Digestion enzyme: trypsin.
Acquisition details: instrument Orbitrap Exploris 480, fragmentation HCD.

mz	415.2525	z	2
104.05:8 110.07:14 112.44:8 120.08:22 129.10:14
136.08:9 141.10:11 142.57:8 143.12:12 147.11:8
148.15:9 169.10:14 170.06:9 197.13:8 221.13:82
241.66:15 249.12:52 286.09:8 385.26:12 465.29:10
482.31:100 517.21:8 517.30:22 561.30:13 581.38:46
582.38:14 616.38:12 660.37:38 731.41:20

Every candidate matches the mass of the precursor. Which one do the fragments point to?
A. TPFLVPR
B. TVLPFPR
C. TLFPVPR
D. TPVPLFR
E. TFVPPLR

E
Matched b and y ions: 0 for A, 0 for B, 0 for C, 0 for D and 5 for E.

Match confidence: 90%
Labelled peaks:
  120.08 Imm-F
  197.13 internal-VP
  221.13 a2
  241.66 y4^2
  249.12 b2
  385.26 y3
  465.29 y4-NH3
  482.31 y4
  581.38 y5